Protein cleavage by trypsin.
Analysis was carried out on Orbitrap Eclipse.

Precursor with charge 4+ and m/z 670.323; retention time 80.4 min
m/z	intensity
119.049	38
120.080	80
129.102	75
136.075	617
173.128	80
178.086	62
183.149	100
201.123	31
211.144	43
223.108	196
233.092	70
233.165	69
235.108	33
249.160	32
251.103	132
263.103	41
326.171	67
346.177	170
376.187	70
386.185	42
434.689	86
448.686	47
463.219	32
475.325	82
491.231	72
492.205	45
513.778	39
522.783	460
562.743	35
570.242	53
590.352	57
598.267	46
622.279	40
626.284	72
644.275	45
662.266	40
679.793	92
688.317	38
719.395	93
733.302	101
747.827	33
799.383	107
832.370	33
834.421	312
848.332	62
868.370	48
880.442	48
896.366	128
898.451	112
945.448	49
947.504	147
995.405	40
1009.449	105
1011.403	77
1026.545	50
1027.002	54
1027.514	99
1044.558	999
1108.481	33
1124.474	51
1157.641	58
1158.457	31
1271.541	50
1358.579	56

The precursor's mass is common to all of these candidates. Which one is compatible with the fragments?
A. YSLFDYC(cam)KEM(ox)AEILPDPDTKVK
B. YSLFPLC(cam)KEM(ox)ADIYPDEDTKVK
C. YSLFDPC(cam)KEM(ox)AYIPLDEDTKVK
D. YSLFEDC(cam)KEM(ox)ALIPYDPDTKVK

Answer: C
A count of matched b and y ions gives 5 for A, 5 for B, 14 for C and 3 for D.

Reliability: 99%
Matched peaks:
120.080 Imm-F
129.102 y(1)-H2O+
136.075 Imm-Y
173.128 internal SL-CO
183.149 internal IP-CO
201.123 internal SL
211.144 internal IP
223.108 a(2)+
233.092 b(2)-H2O+
235.108 internal AY
251.103 b(2)+
263.103 internal FD
326.171 internal PLD
346.177 b(3)-H2O+
376.187 internal LFD
386.185 internal PC(cam)K
463.219 internal SLFD
475.325 y(4)+
513.778 y(9)-H2O++
522.783 y(9)++
570.242 internal PLDED
590.352 y(5)+
626.284 b(5)+
644.275 b(10)++
662.266 internal PC(cam)KEM(ox)
679.793 b(11)++
719.395 y(6)+
733.302 internal PC(cam)KEM(ox)A
834.421 y(7)+
947.504 y(8)+
1026.545 y(9)-H2O+
1027.002 y(17)++
1044.558 y(9)+
1157.641 y(10)+
1358.579 b(11)+